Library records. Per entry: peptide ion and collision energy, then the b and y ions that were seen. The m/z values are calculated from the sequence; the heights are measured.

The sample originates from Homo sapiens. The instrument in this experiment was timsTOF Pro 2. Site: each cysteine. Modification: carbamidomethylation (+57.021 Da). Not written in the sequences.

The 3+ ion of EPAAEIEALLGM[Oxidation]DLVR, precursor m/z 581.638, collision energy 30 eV
369.177 | 79 "b4";
387.271 | 73 "y3";
410.223 | 88 "y7(2+)";
466.765 | 141 "y8(2+)";
498.219 | 129 "b5";
502.284 | 161 "y9(2+)";
502.298 | 125 "y4";
611.304 | 98 "b6";
649.334 | 54 "y5";
706.355 | 1000 "y6";
740.346 | 200 "b7";
811.383 | 109 "b8";
819.439 | 157 "y7";
924.467 | 81 "b9";
932.523 | 104 "y8";
1003.560 | 70 "y9";
1132.603 | 129 "y10"

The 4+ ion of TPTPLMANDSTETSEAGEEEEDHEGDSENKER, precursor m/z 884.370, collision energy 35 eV
300.155 | 542 "b3";
467.715 | 656 "y8(2+)";
510.292 | 321 "b5";
600.766 | 817 "y10(2+)";
641.333 | 351 "b6";
658.279 | 542 "y11(2+)";
712.370 | 511 "b7";
762.374 | 489 "y6";
787.322 | 748 "y13(2+)";
826.413 | 557 "b8";
851.843 | 244 "y14(2+)";
877.401 | 275 "y7";
916.364 | 718 "y15(2+)";
941.440 | 176 "b9";
944.875 | 916 "y16(2+)";
980.394 | 557 "y17(2+)";
1028.472 | 282 "b10";
1044.915 | 405 "y18(2+)";
1063.465 | 466 "y9";
1088.431 | 1000 "y19(2+)";
1129.519 | 76 "b11";
1138.955 | 687 "y20(2+)";
1203.476 | 435 "y21(2+)";
1236.503 | 366 "b23(2+)";
1254.000 | 351 "y22(2+)";
1258.562 | 344 "b12";
1359.610 | 351 "b13";
1446.642 | 282 "b14"

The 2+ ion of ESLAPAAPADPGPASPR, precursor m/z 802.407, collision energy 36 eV
272.172 | 319 "y2";
330.166 | 169 "b3";
359.204 | 294 "y3";
401.203 | 862 "b4";
498.256 | 394 "b5";
527.294 | 425 "y5";
569.293 | 219 "b6";
584.315 | 169 "y6";
640.330 | 737 "b7";
681.368 | 925 "y7";
796.395 | 444 "y8";
808.420 | 150 "b9";
867.432 | 300 "y9";
923.447 | 150 "b10";
964.485 | 1000 "y10";
1020.500 | 69 "b11";
1035.522 | 300 "y11";
1077.521 | 269 "b12";
1106.559 | 62 "y12";
1203.612 | 494 "y13";
1274.649 | 69 "y14";
1332.643 | 262 "b15"

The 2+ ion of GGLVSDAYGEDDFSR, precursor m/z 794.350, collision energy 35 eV
228.134 | 630 "b3";
327.203 | 326 "b4";
409.219 | 616 "y3";
414.235 | 188 "b5";
524.246 | 384 "y4";
529.262 | 449 "b6";
600.299 | 529 "b7";
639.273 | 167 "y5";
763.362 | 348 "b8";
768.316 | 826 "y6";
825.337 | 1000 "y7";
949.426 | 145 "b10";
988.401 | 652 "y8";
1059.438 | 348 "y9";
1174.465 | 420 "y10";
1179.480 | 174 "b12";
1261.497 | 848 "y11"